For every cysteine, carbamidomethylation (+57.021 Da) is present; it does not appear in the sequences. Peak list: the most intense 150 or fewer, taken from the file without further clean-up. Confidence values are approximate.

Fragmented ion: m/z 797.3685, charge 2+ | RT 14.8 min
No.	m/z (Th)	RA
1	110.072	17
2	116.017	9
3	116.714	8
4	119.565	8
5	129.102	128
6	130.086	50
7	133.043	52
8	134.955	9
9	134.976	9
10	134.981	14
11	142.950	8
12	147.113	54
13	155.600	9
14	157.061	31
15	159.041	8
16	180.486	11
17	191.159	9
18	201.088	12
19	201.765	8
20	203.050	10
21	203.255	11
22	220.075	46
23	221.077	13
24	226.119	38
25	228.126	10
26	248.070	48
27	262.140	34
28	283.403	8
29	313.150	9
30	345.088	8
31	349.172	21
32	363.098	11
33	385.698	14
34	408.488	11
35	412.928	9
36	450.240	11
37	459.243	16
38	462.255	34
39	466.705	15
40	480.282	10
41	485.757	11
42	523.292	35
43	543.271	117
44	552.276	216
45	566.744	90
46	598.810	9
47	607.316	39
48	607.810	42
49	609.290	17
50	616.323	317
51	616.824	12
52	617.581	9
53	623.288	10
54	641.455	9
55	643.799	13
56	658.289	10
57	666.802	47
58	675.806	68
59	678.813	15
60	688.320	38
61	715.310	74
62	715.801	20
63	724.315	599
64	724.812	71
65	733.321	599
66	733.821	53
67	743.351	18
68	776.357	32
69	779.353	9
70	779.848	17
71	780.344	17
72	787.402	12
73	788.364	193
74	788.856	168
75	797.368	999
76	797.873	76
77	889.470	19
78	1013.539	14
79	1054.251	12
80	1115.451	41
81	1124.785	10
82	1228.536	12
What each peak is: y1-H2O = 129.102 | y1-NH3 = 130.086 | a1 = 133.043 | y1 = 147.113 | int AE = 201.088 | a2 = 220.075 | a2 isotope = 221.077 | b2 = 248.070 | y2 = 262.140 | b3-H2O = 345.088 | y3 = 349.172 | b3 = 363.098 | y4 = 462.255 | b8++ = 466.705 | y9++ = 523.292 | b10++ = 566.744 | y11-H2O++ = 607.316 | y11-NH3++ = 607.810 | y11++ = 616.323 | y11++ isotope = 616.824 | b11++ = 623.288 | b12-NH3++ = 658.289 | b12++ = 666.802 | b13-H2O++ = 715.310 | b13-NH3++ = 715.801 | b13++ = 724.315 | b13++ isotope = 724.812 | precursor-H2O++ = 788.364 | precursor++ = 797.368 | precursor++ isotope = 797.873 | y8 = 889.470 | b10-NH3 = 1115.451 | b11-NH3 = 1228.536
Candidate: CSDGERARAELSDK
Assignment confidence: 99%
Chemical formula: C61H104N22O26S | Theoretical neutral mass: 1592.7213 Da | Precursor error: +0.7 ppm | Intensity explained: 64% | Bonds covered: 9 of 13 | Protein: Myosin-11 (Myh11, O08638) | Protein positions: 1268-1281 | Order not fixed by the main ion series: C1-S2, G4-E5, A7-R8, A9-E10

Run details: Origin (species): Mus musculus. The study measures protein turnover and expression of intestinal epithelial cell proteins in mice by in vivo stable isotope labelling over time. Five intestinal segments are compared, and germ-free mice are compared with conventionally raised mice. Conditions of this sample: treatment: germ-free. Proteins were digested with trypsin. Precursor fragmentation: HCD.